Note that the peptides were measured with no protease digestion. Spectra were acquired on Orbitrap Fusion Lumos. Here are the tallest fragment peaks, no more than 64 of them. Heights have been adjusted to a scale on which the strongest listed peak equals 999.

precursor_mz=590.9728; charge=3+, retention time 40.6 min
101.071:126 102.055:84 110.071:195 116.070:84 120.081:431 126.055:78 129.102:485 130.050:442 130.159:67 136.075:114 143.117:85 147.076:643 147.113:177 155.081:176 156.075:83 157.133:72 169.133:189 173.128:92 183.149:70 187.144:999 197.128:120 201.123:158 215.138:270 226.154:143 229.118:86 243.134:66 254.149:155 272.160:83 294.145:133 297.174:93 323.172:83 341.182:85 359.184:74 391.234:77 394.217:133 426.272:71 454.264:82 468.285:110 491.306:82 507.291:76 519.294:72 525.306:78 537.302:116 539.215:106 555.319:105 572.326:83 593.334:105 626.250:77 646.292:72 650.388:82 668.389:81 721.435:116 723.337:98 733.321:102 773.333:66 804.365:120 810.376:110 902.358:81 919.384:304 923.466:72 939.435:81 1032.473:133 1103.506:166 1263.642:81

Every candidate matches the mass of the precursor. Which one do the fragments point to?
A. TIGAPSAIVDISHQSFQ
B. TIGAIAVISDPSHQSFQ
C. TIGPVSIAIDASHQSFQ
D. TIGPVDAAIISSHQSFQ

Candidate C: TIGPVSIAIDASHQSFQ.

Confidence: very high, 99%
Ions assigned:
ion	m/z
imm. Q	101.071
imm. H	110.071
imm. F	120.081
y1-NH3	130.050
y1	147.076
internal GP	155.081
internal SI-CO	173.128
a2	187.144
b2-H2O	197.128
internal SI	201.123
b2	215.138
internal ID	229.118
b3-H2O	254.149
b3	272.160
y2	294.145
internal GPVS	341.182
b5	468.285
b6-H2O	537.302
b6	555.319
y5	646.292
b7-H2O	650.388
b7	668.389
b8-H2O	721.435
y6	733.321
y7	804.365
y8-NH3	902.358
y8	919.384
y9	1032.473
y10	1103.506